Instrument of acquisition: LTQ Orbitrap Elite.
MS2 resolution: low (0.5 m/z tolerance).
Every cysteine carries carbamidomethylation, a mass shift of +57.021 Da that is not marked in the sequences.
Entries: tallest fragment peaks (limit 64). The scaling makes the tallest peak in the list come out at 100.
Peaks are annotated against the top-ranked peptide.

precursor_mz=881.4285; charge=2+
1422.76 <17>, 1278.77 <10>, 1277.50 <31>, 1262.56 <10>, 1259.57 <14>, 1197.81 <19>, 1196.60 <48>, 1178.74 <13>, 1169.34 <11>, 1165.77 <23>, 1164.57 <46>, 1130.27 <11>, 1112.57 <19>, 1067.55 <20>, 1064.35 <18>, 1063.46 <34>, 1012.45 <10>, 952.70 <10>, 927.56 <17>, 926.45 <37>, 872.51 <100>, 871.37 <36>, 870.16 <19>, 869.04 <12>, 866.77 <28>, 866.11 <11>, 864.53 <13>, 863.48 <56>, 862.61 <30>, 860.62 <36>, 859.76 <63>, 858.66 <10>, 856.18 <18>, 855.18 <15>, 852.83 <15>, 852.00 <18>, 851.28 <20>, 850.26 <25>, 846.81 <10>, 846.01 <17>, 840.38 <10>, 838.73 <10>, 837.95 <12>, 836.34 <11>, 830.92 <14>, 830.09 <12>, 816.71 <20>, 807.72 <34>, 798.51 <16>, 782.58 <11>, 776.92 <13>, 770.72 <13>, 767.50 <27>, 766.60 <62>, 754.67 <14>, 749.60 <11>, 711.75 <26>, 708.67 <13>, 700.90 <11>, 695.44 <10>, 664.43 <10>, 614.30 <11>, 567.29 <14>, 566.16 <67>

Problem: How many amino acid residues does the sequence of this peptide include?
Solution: Length: 15 residues.

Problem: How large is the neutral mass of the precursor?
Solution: 1760.842 Da [(m/z − 1.00728) × 2].

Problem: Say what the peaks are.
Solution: 566.16 y4; 695.44 y5; 926.45 y7; 1063.46 y8; 1164.57 y9; 1277.50 y10; 1067.55 b10; 1196.60 b11; 1259.57 y10-H2O; 872.51 precursor-H2O²⁺; 567.29 y4+i; 927.56 y7+i; 1064.35 y8+i

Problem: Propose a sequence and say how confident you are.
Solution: VLQGSITHCAEPYMR
Posterior probability: 99%

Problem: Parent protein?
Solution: Dedicator of cytokinesis protein 9 (Dock9, Q8BIK4), residues 491 to 505.

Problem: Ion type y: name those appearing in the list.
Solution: y4, y5, y7, y8, y9 and y10.